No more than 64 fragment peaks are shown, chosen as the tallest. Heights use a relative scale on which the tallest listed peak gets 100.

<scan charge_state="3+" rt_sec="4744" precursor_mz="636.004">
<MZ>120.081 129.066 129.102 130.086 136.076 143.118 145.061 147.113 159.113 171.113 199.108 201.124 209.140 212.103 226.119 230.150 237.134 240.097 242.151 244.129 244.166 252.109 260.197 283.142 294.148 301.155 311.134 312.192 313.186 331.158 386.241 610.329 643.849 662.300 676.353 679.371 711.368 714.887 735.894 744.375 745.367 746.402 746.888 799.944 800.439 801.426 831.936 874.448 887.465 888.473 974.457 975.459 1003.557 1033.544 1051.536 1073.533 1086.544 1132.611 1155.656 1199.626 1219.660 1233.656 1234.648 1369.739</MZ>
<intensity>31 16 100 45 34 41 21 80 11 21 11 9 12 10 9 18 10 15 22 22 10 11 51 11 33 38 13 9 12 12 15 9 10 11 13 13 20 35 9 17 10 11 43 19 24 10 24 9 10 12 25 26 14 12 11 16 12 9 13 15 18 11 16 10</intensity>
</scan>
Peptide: SGVGIAAMSVMRPELIM[+15.9949]K 99%
PTMs: oxidation on M17
Molecular formula: C81H144N22O24S3
Monoisotopic mass: 1904.9886 Da
Explained intensity: 51%
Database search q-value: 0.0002
Annotation: 129.102 y1-H2O; 130.086 y1-NH3; 145.061 b2; 147.113 y1; 226.119 b3-H2O; 230.150 y2-CH4SO; 242.151 internal GIA; 244.129 b3; 283.142 b4-H2O; 294.148 y2; 301.155 b4; 313.186 internal GIAA; 610.329 y10(2+); 679.371 y12-CH4SO(2+); 711.368 y12(2+); 714.887 y13-CH4SO(2+); 746.888 y13(2+); 799.944 y15-CH4SO(2+); 800.439 y15-CH4SO(2+)+i; 831.936 y15(2+); 1033.544 y8; 1132.611 y9; 1155.656 y10-CH4SO; 1219.660 y10

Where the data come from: Digestion protease: trypsin. Mass spectrometer used: Q Exactive HF.